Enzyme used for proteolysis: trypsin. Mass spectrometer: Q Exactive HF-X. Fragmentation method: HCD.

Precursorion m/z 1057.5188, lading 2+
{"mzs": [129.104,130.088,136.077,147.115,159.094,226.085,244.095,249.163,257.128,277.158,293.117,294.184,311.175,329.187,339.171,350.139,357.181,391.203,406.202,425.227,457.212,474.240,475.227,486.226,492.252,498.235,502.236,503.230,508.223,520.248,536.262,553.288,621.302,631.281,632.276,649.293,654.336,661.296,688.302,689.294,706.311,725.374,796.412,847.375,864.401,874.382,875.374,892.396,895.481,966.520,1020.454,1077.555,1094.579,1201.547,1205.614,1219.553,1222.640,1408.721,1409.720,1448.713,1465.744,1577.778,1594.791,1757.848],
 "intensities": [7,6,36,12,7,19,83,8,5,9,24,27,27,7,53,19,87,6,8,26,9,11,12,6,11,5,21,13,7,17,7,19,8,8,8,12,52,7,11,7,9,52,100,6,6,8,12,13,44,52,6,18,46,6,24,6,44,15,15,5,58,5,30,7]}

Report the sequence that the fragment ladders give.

The neutral mass of the precursor (m/z 1057.5188, 2+) is 2113.023 Da.

The y series is read from the C-terminus and starts from water plus a proton (19.018):
y1 147.115: +128.097 = K
y2 294.184: +147.069 = F
y3 425.227: +131.043 = M
y4 553.288: +128.061 = Q
y5 654.336: +101.048 = T
y6 725.374: +71.038 = A
y7 796.412: +71.038 = A
y8 895.481: +99.069 = V
y9 966.520: +71.039 = A
y10 1094.579: +128.059 = Q
y11 1222.640: +128.061 = Q
y12 1408.721: +186.081 = W
y13 1465.744: +57.023 = G
y14 1594.791: +129.047 = E
y15 1757.848: +163.057 = Y
Whole peptide (MH+) minus the last y ion: 356.18 = a gap that this step does not resolve

b series, N-terminal end first, starting from the mass of a proton (1.007):
b2 244.095: +243.088 = possibly D + Q, or E + N, or G + W
b3 357.181: +113.086 = L/I
b4 520.248: +163.067 = Y
b5 649.293: +129.045 = E
b6 706.311: +57.018 = G
b7 892.396: +186.085 = W
b8 1020.454: +128.058 = Q
b10 1219.553: +199.099 = possibly A + Q

Together the steps give {243.088}LYEGWQQAVAATQMFK, with each open stretch written as its mass. Any L could be I.

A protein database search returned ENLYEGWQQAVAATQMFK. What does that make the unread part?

EN accounts for the 243.088 gap (calc. 243.086).
Calculated mass 2112.994 Da; observed 2113.023 Da.

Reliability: secure
Identified fragments: y7 (796.412); b3 (357.181); b2 (244.095); y13 (1465.744); b3-18 (339.171); y6 (725.374); y9 (966.520); y5 (654.336); y10 (1094.579); y11 (1222.640); y8 (895.481); immonium Y (136.077); y14 (1594.791); y2 (294.184); y3 (425.227); internal-YE (293.117); y11-17 (1205.614); b4-18 (502.236); y4 (553.288); b2-18 (226.085); internal-YEG (350.139); y10-17 (1077.555); b4 (520.248); y12 isotope (1409.720); y12 (1408.721); b7 (892.396); y1 (147.115); b5 (649.293); b7-17 (875.374); b6-18 (688.302); a4 (492.252); b6 (706.311); y2-17 (277.158); internal-LYE (406.202); b7-18 (874.382); b5-18 (631.281); y15 (1757.848); immonium W (159.094); y1-18 (129.104); a3 (329.187); y4-17 (536.262); a7 (864.401); b10 (1219.553); b8 (1020.454); b10-18 (1201.547); internal-NLY (391.203); y1-17 (130.088); y13-17 (1448.713); internal-QQ (257.128)